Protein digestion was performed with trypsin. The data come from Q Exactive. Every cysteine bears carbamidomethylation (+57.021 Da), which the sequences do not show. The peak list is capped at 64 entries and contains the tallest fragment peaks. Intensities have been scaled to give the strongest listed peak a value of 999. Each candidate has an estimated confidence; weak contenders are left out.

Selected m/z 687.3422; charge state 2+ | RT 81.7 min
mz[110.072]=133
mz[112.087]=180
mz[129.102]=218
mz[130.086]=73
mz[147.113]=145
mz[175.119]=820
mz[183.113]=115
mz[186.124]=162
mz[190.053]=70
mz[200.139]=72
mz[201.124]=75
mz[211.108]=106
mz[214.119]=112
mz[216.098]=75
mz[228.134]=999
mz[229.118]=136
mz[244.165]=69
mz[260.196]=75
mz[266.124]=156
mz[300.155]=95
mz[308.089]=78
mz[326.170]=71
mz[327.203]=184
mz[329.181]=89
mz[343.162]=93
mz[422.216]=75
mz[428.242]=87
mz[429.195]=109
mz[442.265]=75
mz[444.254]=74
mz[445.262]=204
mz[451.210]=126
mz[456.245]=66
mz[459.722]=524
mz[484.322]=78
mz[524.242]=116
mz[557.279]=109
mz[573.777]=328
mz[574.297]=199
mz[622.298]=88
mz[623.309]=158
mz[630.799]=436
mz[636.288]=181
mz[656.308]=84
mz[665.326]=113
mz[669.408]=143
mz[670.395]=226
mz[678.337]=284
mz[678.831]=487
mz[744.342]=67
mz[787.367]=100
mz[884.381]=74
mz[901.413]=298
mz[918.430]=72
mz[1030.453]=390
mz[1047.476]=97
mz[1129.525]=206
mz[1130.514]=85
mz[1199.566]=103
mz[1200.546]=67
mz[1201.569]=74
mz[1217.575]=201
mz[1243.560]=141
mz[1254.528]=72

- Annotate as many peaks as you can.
  y1 175.119 | y3 445.262 | y7 918.430 | y7²⁺ 459.722 | y8 1047.476 | y8²⁺ 524.242 | y9²⁺ 573.777 | y10²⁺ 630.799 | b2 228.134 | b3 327.203 | b4 456.245 | b10 1199.566 | y4-NH3 557.279 | y6-NH3 787.367 | y7-NH3 901.413 | y7-NH3²⁺ 451.210 | y8-NH3 1030.453 | y9-NH3 1129.525 | y10-NH3 1243.560 | b2-NH3 211.108 | a2 200.139 | precursor-H2O²⁺ 678.337 | precursor-NH3²⁺ 678.831 | internal NV-CO 186.124 | internal VE-CO 201.124 | internal NV 214.119 | internal NT 216.098 | internal VE 229.118 | internal NVE 343.162 | Imm-R-NH3 112.087

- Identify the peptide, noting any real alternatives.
  1. INVENTEENRR	confident, 99%